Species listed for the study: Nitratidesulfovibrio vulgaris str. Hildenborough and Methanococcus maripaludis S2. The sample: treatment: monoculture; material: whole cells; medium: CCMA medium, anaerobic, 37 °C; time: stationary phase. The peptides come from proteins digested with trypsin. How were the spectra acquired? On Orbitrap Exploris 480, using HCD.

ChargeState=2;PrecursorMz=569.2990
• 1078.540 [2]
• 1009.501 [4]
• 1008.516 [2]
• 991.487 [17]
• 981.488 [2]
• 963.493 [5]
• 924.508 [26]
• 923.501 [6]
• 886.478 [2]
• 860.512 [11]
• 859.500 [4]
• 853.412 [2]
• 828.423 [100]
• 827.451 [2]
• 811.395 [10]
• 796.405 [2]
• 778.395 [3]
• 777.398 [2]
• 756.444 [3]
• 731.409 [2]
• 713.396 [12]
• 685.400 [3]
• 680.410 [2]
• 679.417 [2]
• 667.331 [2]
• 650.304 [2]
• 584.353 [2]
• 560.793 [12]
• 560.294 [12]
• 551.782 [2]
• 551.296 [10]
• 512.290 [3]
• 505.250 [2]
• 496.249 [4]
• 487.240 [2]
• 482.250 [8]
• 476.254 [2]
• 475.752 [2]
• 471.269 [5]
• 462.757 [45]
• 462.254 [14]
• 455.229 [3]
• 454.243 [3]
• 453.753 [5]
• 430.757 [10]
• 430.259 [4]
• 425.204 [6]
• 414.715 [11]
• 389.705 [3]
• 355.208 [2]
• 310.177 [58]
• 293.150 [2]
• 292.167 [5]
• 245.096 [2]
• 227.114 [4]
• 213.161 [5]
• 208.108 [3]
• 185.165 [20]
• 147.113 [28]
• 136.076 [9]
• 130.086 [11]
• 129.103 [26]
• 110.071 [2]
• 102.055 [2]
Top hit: RKGELEDYK 0.99
Modifications: none
Formula: C49H80N14O17
Monoisotopic mass: 1136.5826 Da
Matched intensity: 61%
Bonds covered: 6 of 8
Protein: Transcriptional regulator (MMP1213, Q6LXY1)
Residues: 39-47
Taxon: Methanococcus maripaludis
Peak annotations:
  102.055 immonium E
  129.103 y1-H2O
  130.086 y1-NH3
  136.076 immonium Y
  147.113 y1
  292.167 y2-H2O
  293.150 y2-NH3
  310.177 y2
  414.715 b7 2+
  425.204 y3
  454.243 b4-NH3
  471.269 b4
  487.240 b8-H2O 2+
  496.249 b8 2+
  560.294 p-H2O 2+
  560.793 p-H2O 2+ 13C
  584.353 b5
  650.304 y5-NH3
  667.331 y5
  685.400 a6
  713.396 b6
  811.395 b7-NH3
  828.423 b7
  963.493 a8
  981.488 y8
  991.487 b8